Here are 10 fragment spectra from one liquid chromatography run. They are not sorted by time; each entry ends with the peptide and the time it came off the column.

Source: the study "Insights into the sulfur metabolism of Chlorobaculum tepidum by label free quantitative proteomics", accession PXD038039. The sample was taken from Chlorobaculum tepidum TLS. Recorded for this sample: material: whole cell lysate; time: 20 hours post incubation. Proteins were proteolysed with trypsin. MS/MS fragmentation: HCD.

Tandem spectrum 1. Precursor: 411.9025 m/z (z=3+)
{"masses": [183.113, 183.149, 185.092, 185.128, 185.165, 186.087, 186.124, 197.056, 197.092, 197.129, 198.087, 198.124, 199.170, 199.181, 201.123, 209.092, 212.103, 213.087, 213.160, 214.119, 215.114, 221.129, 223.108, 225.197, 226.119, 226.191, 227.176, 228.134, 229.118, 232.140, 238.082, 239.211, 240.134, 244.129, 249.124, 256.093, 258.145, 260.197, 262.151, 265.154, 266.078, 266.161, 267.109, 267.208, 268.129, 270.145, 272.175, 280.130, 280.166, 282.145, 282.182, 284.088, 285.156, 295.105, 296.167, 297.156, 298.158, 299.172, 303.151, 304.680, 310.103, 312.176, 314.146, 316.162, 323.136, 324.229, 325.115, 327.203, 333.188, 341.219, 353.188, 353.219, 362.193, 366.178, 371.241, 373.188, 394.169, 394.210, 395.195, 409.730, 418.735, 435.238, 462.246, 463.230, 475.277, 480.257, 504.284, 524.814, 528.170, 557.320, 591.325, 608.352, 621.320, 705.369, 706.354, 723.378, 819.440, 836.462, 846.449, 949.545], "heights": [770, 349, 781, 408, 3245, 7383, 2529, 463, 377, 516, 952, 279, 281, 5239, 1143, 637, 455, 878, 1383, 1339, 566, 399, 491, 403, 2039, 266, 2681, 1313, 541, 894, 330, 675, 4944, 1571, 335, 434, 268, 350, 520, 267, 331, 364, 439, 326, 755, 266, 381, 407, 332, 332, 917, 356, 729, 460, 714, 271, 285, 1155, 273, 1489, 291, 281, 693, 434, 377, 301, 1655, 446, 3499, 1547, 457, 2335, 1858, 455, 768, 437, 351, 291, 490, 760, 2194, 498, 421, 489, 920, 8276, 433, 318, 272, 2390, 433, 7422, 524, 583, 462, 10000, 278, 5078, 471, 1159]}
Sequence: ANVIIDKFTGR 99%
Ions assigned: 185.165 is VI-CO internal | 186.087 is b2 | 186.124 is NV-CO internal | 199.181 is II-CO internal | 201.123 is ID-CO internal | 213.160 is VI internal | 214.119 is NV internal | 215.114 is y2-NH3 | 221.129 is FT-CO internal | 227.176 is II internal | 229.118 is ID internal | 232.140 is y2 | 244.129 is DK internal | 249.124 is FT internal | 268.129 is b3-NH3 | 285.156 is b3 | 296.167 is y5-NH3^2 | 304.680 is y5^2 | 316.162 is y3-NH3 | 327.203 is NVI internal | 333.188 is y3 | 353.188 is y6-H2O^2 | 362.193 is y6^2 | 409.730 is y7-H2O^2 | 418.735 is y7^2 | 462.246 is y4-H2O | 463.230 is y4-NH3 | 475.277 is y8^2 | 480.257 is y4 | 504.284 is IDKF internal | 524.814 is y9^2 | 591.325 is y5-NH3 | 608.352 is y5 | 705.369 is y6-H2O | 706.354 is y6-NH3 | 723.378 is y6 | 819.440 is y7-NH3 | 836.462 is y7 | 949.545 is y8
RT (min): 99.8

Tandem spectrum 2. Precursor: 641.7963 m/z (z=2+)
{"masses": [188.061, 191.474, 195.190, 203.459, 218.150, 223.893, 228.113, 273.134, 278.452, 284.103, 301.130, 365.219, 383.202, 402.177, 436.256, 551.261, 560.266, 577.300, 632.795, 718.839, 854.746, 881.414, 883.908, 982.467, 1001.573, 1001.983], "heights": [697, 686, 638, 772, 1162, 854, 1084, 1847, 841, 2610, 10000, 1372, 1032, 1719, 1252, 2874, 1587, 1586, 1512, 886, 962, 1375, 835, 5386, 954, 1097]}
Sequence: YHTMNAEAFAK 99%
Ions assigned: 218.150 is y2 | 273.134 is a2 | 301.130 is b2 | 365.219 is y3 | 402.177 is b3 | 436.256 is y4 | 551.261 is y10-H2O^2 | 560.266 is y10^2 | 632.795 is parent-H2O^2 | 881.414 is y8 | 982.467 is y9
RT (min): 69.6

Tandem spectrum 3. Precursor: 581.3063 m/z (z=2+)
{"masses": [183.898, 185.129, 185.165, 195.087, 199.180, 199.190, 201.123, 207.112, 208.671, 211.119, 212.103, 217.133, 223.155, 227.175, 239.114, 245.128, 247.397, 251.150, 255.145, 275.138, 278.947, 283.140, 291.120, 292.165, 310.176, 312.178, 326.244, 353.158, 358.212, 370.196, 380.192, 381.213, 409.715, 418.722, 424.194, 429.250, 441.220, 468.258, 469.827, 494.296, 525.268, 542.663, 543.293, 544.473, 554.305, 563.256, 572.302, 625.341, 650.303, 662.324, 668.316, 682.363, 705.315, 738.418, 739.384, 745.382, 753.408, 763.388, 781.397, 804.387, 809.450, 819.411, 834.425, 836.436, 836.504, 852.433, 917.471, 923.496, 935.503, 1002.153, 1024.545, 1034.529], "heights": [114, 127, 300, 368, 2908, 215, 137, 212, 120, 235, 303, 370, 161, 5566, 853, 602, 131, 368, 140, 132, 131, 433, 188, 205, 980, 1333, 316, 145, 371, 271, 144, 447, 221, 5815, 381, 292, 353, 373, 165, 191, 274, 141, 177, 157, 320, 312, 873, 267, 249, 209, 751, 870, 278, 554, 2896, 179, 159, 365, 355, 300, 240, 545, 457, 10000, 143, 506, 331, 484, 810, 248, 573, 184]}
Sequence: HTNAPFLAYK 99%
Ions assigned: 211.119 is a2 | 239.114 is b2 | 292.165 is y2-H2O | 310.176 is y2 | 353.158 is b3 | 381.213 is y3 | 424.194 is b4 | 494.296 is y4 | 572.302 is parent-H2O^2 | 650.303 is b6-H2O | 668.316 is b6 | 738.418 is y6 | 753.408 is a7 | 763.388 is b7-H2O | 781.397 is b7 | 809.450 is y7 | 834.425 is b8-H2O | 852.433 is b8 | 923.496 is y8 | 1024.545 is y9
RT (min): 85.0

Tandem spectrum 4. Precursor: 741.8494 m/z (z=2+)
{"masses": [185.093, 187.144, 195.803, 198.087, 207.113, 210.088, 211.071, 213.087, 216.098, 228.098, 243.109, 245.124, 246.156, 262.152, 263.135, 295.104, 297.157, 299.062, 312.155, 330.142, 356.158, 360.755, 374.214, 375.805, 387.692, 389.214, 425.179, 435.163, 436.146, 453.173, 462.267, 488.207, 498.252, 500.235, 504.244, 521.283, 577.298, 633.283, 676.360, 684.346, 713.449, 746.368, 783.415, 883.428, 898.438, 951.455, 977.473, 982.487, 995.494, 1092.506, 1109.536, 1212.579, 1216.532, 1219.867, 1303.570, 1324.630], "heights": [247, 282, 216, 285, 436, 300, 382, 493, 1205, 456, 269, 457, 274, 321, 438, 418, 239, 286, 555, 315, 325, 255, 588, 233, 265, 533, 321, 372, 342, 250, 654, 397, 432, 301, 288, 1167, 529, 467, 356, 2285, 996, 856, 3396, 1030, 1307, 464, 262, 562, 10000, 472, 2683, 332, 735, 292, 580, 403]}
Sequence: GTSQNPDVYFQAR 99%
Ions assigned: 185.093 is PD-CO internal | 198.087 is SQ-H2O internal | 213.087 is PD internal | 216.098 is SQ internal | 228.098 is b3-H2O | 243.109 is QN internal | 246.156 is y2 | 312.155 is PDV internal | 330.142 is SQN internal | 356.158 is b4-H2O | 374.214 is y3 | 488.207 is b5 | 498.252 is y8^2 | 521.283 is y4 | 684.346 is y5 | 783.415 is y6 | 898.438 is y7 | 995.494 is y8 | 1092.506 is y9-NH3 | 1109.536 is y9 | 1324.630 is y11
RT (min): 80.7

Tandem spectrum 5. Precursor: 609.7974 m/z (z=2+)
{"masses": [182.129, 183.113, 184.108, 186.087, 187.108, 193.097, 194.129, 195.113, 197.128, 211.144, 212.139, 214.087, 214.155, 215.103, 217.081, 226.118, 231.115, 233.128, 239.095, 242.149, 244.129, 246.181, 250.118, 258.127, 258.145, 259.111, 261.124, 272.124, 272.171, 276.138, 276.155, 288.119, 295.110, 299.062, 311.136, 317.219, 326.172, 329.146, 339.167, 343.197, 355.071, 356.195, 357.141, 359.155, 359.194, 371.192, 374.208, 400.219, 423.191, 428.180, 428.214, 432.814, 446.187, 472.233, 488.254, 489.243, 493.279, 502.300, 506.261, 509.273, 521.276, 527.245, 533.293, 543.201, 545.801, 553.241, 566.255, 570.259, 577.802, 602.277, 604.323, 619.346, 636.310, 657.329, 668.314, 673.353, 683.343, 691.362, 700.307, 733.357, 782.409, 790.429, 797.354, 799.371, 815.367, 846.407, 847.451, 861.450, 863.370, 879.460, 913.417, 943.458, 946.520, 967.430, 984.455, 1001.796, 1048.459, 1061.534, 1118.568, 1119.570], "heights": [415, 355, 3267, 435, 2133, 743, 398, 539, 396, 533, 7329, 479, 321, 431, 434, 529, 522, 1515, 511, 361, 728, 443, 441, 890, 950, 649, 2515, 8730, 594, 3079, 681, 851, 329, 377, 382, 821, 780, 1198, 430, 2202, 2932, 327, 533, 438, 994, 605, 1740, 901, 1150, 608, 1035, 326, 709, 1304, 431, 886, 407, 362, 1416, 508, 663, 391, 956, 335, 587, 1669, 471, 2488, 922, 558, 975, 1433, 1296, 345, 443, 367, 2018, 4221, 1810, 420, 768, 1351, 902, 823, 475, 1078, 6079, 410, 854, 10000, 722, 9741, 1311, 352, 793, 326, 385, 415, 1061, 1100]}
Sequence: M[Oxidation]KPYIFM[Oxidation]EK 99%
Ions assigned: 212.139 is b2-CH4SO | 258.127 is b2-H2O | 258.145 is y2-H2O | 259.111 is b2-NH3 | 276.138 is b2 | 276.155 is y2 | 359.194 is y3-CH4SO | 374.208 is PYI internal | 423.191 is y3 | 502.300 is KPYI internal | 506.261 is y4-CH4SO | 521.276 is PYIF internal | 570.259 is y4 | 577.802 is parent-CH4SO^2 | 619.346 is y5-CH4SO | 668.314 is PYIFM[Oxidation] internal | 683.343 is y5 | 782.409 is y6-CH4SO | 797.354 is PYIFM[Oxidation]E internal | 846.407 is y6 | 879.460 is y7-CH4SO
RT (min): 71.7

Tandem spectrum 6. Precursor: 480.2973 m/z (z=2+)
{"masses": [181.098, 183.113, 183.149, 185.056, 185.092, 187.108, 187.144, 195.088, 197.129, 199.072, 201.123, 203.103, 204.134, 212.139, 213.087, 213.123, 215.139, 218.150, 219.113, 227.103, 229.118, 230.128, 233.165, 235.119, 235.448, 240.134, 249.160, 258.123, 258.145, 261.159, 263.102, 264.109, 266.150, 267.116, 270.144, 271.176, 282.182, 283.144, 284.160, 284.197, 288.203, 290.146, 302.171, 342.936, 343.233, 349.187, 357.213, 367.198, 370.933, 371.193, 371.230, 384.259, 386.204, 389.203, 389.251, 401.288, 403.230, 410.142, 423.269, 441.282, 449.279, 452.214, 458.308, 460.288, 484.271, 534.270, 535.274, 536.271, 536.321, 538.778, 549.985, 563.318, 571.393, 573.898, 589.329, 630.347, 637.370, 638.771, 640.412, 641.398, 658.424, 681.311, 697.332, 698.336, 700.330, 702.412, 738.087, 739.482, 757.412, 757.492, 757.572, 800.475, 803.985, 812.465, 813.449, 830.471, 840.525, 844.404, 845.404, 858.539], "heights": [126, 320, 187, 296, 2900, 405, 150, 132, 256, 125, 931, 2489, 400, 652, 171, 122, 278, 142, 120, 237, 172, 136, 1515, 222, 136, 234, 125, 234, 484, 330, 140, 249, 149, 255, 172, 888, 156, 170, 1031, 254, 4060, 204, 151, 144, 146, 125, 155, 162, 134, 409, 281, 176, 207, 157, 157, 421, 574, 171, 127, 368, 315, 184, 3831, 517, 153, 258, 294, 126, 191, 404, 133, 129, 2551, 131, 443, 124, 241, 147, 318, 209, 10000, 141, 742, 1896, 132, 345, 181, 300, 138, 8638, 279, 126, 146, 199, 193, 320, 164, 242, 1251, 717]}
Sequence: TTVSLGLLR 99%
Ions assigned: 183.113 is TV-H2O internal | 185.092 is b2-H2O | 187.108 is VS internal | 201.123 is TV internal | 203.103 is b2 | 240.134 is SLG-H2O internal | 258.145 is SLG internal | 271.176 is y2-NH3 | 284.160 is b3-H2O | 284.197 is LGL internal | 288.203 is y2 | 302.171 is b3 | 357.213 is VSLG internal | 371.193 is b4-H2O | 371.230 is SLGL internal | 384.259 is y3-NH3 | 389.203 is b4 | 401.288 is y3 | 441.282 is y4-NH3 | 458.308 is y4 | 484.271 is b5-H2O | 571.393 is y5 | 640.412 is y6-H2O | 641.398 is y6-NH3 | 658.424 is y6 | 739.482 is y7-H2O | 757.492 is y7 | 840.525 is y8-H2O | 858.539 is y8
Probably co-isolated: IFYMDIR [z=2] - 261.159 is b2 | 403.230 is y3 | 534.270 is y4 | 697.332 is y5 | 844.404 is y6
RT (min): 116.6

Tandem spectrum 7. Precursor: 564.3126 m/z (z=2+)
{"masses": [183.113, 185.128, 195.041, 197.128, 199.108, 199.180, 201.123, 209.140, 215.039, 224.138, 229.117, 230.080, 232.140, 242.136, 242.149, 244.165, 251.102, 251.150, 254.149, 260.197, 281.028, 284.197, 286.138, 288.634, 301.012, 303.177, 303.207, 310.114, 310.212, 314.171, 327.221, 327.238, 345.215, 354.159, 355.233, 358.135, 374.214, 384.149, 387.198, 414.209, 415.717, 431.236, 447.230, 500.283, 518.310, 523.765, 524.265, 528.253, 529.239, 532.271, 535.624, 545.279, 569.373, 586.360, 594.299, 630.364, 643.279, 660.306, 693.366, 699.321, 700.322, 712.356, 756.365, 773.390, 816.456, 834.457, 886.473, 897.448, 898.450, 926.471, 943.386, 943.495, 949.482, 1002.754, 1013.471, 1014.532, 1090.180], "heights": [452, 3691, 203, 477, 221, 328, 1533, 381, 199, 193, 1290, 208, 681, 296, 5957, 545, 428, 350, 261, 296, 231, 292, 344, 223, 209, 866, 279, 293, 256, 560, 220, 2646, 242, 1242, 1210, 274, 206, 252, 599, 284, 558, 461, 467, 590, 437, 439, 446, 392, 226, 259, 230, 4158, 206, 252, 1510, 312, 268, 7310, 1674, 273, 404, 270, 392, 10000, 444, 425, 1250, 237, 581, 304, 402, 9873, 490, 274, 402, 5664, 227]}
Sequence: IAGLLDNQAGR 99%
Ions assigned: 185.128 is b2 | 201.123 is LD-CO internal | 224.138 is b3-H2O | 229.117 is LD internal | 232.140 is y2 | 242.149 is b3 | 284.197 is GLL internal | 303.177 is y3 | 327.238 is a4 | 355.233 is b4 | 358.135 is DNQ internal | 387.198 is y7^2 | 414.209 is y4-NH3 | 431.236 is y4 | 528.253 is y5-NH3 | 545.279 is y5 | 643.279 is y6-NH3 | 660.306 is y6 | 756.365 is y7-NH3 | 773.390 is y7 | 886.473 is y8 | 926.471 is y9-NH3 | 943.495 is y9 | 1014.532 is y10
RT (min): 81.8

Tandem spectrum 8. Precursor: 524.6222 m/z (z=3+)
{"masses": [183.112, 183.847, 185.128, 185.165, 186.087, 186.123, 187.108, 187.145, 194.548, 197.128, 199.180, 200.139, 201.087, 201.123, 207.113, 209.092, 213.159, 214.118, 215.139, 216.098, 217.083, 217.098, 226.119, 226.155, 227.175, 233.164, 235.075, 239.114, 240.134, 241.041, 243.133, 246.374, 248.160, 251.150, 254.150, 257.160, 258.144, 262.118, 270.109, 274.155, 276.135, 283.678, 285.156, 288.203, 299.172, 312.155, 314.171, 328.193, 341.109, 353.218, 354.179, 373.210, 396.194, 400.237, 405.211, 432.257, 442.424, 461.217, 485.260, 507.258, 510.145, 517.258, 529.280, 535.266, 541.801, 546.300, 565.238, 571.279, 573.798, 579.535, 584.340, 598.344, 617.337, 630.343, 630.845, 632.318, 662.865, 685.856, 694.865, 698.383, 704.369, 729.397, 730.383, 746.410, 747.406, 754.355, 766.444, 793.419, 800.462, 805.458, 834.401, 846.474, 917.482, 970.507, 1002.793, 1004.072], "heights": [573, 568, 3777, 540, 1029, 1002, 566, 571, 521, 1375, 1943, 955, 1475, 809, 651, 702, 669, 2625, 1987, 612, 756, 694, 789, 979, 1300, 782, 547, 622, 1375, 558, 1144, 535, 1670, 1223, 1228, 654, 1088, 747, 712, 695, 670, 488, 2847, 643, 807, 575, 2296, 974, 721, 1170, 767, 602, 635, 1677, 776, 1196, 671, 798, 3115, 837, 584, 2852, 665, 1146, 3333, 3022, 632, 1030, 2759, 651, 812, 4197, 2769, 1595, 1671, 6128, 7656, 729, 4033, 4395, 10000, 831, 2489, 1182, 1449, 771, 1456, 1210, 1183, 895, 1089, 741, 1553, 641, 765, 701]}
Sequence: VNAISVAGGVSANSGLR 99%
Ions assigned: 186.087 is AGG internal | 186.123 is a2 | 214.118 is b2 | 240.134 is SVA-H2O internal | 257.160 is a3 | 258.144 is SVA internal | 285.156 is b3 | 288.203 is y2 | 299.172 is NAI internal | 432.257 is y4 | 546.300 is y5 | 584.340 is b6 | 617.337 is y6 | 704.369 is y7 | 917.482 is y10 | 970.507 is y11-H2O
RT (min): 98.1

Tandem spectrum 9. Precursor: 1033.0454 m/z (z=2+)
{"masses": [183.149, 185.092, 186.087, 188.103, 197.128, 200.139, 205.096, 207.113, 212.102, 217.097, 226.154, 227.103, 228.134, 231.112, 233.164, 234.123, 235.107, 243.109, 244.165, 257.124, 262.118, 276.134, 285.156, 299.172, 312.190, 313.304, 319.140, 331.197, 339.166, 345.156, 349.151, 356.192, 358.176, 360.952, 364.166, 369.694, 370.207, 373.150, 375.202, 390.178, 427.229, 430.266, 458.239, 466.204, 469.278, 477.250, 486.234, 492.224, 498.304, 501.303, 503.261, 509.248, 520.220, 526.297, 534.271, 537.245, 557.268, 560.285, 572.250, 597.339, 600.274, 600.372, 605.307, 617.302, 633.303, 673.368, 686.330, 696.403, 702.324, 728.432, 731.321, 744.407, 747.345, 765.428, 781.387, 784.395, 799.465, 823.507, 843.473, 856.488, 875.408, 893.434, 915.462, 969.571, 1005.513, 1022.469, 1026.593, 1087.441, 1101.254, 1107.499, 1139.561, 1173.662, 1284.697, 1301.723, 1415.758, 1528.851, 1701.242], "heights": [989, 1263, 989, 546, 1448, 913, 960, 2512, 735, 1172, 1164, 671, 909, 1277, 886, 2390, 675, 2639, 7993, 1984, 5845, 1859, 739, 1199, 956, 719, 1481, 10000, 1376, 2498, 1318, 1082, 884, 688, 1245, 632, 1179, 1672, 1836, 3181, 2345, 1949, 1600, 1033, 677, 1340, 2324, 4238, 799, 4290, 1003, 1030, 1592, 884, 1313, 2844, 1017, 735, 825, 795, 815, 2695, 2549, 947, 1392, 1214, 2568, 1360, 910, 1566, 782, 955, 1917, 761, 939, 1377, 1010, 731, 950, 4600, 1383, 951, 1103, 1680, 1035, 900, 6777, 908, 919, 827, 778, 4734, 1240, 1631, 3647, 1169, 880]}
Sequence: AGFNFLNQFGLGAQVAVSPK 99%
Ions assigned: 185.092 is SP internal | 200.139 is LN-CO internal | 205.096 is GF internal | 226.154 is y2-H2O | 228.134 is LN internal | 234.123 is FN-CO internal | 243.109 is NQ internal | 244.165 is y2 | 257.124 is GAQ internal | 262.118 is FN internal | 276.134 is b3 | 299.172 is AQV internal | 319.140 is GFN internal | 331.197 is y3 | 356.192 is LNQ internal | 370.207 is LGAQ internal | 373.150 is b4-NH3 | 375.202 is NFL internal | 390.178 is b4 | 430.266 is y4 | 501.303 is y5 | 503.261 is FLNQ internal | 509.248 is a5 | 520.220 is b5-NH3 | 537.245 is b5 | 600.372 is y6 | 633.303 is b6-NH3 | 728.432 is y7 | 747.345 is b7-NH3 | 799.465 is y8 | 856.488 is y9 | 875.408 is b8-NH3 | 969.571 is y10 | 1022.469 is b9-NH3 | 1026.593 is y11 | 1173.662 is y12 | 1284.697 is y13-NH3 | 1301.723 is y13 | 1415.758 is y14 | 1528.851 is y15
RT (min): 173.5

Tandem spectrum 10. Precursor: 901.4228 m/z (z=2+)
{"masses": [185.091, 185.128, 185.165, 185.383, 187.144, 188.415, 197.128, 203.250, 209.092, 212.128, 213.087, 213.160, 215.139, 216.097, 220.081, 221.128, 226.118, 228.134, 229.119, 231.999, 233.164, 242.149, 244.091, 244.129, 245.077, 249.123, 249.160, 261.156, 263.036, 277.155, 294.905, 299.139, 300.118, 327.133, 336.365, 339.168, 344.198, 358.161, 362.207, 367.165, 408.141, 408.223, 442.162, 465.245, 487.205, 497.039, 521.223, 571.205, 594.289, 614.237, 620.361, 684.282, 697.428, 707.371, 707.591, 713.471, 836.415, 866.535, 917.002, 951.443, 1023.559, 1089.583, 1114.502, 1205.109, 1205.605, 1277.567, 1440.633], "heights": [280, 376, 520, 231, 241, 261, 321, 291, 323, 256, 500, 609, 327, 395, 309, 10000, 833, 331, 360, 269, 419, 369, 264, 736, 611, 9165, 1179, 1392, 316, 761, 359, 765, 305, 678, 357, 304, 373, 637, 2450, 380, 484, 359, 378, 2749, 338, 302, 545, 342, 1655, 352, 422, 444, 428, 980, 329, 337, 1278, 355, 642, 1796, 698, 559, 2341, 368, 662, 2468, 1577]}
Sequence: TFLYYYDELEGFNK 99%
Ions assigned: 221.128 is a2 | 244.129 is y2-NH3 | 245.077 is DE internal | 249.123 is b2 | 249.160 is LY-CO internal | 261.156 is y2 | 277.155 is LY internal | 299.139 is YY-CO internal | 327.133 is YY internal | 344.198 is b3-H2O | 358.161 is DEL internal | 362.207 is b3 | 408.141 is YDE internal | 408.223 is y3 | 442.162 is YYD internal | 465.245 is y4 | 487.205 is DELE internal | 521.223 is YDEL internal | 571.205 is YYDE internal | 594.289 is y5 | 707.371 is y6 | 836.415 is y7 | 951.443 is y8 | 1114.502 is y9 | 1277.567 is y10 | 1440.633 is y11
RT (min): 153.0